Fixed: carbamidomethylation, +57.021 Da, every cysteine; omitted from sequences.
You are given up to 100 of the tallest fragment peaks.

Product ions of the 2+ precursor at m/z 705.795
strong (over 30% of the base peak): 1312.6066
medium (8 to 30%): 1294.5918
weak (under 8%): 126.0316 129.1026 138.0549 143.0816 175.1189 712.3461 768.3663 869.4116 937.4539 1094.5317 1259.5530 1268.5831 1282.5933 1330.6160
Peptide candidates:
1. SMS(+79.97)RTGSFGSTGR (confidence 65%)
2. S(+79.97)MSRTGSFGSTGR (confidence 25%)
Positional isomers that this scan does not fully resolve.
Observed mass: 1409.575 Da
Peak annotations, assuming the first: y1 (175.1189); y8 (768.3663); y9 (869.4116); y11-98 (1094.5317)

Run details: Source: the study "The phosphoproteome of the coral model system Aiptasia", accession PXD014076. The sample derives from Exaiptasia diaphana. Experimental condition: material: whole anemones; extract: TiO2 phosphopeptide enrichment after high pH fractionation. Proteins were digested with trypsin. Fragment peaks have been charge-reduced to 1+ wherever their charge could be determined.